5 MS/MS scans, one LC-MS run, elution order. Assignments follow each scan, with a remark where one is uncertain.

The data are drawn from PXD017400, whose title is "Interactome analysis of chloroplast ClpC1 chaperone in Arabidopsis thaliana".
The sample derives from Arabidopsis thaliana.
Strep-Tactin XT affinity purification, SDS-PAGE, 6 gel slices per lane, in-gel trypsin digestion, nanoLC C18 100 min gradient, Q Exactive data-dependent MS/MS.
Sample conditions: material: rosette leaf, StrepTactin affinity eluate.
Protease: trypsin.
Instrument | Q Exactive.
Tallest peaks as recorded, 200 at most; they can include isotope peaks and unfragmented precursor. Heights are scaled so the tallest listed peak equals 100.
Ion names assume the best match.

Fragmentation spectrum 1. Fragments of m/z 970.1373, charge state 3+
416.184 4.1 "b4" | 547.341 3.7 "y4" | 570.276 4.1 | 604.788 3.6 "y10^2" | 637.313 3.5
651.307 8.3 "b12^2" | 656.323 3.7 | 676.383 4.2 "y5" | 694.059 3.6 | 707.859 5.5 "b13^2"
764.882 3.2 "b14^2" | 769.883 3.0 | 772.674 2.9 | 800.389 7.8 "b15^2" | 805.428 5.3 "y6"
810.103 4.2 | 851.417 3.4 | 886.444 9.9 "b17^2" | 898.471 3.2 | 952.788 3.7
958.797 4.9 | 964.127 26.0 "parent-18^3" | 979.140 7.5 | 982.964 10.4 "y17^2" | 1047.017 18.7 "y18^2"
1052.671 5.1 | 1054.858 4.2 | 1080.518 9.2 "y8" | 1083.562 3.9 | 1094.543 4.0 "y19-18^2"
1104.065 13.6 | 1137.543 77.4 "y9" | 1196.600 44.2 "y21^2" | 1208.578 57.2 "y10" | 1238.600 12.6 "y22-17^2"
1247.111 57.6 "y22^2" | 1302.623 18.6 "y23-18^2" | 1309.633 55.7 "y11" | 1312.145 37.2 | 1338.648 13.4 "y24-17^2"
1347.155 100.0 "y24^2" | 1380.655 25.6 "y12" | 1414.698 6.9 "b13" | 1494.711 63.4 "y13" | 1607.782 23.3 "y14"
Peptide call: SQAETGEIKGHYLNATAGTC(pam)EEMIKR
Confidence: 35%
Runners-up: SQAETGEIKGHYLNATAGTC(pam)EEMLKR - 35%

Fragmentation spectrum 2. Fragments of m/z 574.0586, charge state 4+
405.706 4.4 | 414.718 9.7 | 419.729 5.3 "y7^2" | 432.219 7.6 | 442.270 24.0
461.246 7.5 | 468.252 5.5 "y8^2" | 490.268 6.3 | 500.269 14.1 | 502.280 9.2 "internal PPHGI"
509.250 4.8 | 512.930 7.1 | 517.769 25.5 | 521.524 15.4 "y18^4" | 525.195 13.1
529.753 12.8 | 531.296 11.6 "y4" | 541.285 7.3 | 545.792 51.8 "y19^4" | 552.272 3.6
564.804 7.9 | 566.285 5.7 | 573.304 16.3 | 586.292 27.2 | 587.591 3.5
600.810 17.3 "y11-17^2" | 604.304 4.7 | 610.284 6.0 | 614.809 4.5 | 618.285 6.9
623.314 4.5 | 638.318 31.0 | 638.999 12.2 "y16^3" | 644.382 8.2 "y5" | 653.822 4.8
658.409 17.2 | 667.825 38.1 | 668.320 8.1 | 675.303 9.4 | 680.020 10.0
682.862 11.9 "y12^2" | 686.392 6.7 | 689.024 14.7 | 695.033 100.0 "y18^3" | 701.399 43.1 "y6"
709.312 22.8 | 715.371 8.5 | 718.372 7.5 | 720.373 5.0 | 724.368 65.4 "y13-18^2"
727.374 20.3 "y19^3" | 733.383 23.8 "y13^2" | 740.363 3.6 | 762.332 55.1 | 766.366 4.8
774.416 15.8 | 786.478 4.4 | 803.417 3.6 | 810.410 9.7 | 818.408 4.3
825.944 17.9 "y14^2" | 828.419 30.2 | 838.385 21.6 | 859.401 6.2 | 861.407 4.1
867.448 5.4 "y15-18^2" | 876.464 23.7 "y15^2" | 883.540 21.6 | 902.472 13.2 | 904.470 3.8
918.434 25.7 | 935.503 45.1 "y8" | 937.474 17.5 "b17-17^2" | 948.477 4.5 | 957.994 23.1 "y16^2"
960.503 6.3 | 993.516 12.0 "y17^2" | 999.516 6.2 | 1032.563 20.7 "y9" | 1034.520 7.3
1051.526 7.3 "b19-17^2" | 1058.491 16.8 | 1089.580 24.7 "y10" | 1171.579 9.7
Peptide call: IPPAYTK(cam)TFQGPPHGIQVER
Confidence: 90%
Runners-up: none close

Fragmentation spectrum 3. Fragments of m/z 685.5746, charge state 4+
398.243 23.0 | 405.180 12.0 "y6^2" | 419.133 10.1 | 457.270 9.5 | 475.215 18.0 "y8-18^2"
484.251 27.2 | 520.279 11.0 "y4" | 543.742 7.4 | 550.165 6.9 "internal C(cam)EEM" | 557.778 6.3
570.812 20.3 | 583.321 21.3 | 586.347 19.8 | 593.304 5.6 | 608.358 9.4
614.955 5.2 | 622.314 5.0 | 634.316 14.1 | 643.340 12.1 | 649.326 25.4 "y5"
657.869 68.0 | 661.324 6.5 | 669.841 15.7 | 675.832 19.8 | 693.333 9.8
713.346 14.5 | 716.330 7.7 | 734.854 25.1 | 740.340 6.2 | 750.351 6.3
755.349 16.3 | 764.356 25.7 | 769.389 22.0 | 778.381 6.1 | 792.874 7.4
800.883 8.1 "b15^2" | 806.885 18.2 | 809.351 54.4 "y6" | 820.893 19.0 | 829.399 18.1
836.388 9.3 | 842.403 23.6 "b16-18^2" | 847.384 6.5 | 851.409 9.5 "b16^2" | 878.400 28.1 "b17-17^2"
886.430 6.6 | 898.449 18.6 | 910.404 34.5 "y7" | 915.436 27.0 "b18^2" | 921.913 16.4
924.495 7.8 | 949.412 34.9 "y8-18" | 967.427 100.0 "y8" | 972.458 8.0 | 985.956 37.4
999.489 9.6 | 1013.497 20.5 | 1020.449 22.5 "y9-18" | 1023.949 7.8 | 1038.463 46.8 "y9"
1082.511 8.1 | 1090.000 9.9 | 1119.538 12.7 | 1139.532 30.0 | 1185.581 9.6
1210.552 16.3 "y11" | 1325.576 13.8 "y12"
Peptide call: SQAETGEIKGHYLN(deam)ATAGTC(cam)EEMIK
Confidence: 85%
Runners-up: none close

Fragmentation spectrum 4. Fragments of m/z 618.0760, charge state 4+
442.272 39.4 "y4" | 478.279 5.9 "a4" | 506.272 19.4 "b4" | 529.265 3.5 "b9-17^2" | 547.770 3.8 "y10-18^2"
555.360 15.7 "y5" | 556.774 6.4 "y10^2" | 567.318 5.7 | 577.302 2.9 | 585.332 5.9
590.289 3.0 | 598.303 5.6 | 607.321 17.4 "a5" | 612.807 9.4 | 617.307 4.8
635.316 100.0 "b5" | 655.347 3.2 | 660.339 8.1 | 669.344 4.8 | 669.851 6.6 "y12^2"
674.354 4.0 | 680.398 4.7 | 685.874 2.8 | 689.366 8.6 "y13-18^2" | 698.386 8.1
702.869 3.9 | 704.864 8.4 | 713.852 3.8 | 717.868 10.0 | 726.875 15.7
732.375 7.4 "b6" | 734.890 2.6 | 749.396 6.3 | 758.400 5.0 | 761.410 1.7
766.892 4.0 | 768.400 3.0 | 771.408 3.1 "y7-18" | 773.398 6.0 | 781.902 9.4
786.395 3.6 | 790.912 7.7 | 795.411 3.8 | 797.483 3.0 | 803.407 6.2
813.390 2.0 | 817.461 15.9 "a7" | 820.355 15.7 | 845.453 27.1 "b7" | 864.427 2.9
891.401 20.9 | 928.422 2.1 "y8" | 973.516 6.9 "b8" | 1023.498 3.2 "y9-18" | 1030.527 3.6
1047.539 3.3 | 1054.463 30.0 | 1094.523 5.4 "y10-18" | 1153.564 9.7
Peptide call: RSVYEPLQTGLIAIDSM(ox)IPIGR plus an aluminium ion in place of three protons (+23.958 Da), site not determined
Confidence: 40%
Runners-up: none close

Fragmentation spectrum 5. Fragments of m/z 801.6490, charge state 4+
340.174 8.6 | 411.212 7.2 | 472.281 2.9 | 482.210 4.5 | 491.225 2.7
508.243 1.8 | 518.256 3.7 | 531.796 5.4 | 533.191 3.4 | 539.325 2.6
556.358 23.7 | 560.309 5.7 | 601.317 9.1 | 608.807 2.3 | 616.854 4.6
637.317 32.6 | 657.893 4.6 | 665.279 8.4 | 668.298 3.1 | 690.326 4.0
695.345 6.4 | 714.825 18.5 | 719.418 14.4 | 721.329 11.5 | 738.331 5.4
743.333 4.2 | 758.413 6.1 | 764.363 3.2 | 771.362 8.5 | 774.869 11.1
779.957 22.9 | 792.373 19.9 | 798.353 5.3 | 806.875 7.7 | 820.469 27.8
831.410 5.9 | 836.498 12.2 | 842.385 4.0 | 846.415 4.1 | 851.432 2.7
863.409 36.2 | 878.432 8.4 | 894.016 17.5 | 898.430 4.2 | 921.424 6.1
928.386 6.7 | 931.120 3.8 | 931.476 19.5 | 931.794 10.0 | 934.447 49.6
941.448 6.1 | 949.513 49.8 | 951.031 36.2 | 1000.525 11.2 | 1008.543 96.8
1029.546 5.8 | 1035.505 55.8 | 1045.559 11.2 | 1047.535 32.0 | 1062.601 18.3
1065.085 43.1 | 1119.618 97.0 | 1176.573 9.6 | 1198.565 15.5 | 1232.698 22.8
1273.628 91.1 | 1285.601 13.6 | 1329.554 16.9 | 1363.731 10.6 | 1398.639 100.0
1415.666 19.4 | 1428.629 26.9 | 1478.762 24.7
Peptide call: unidentified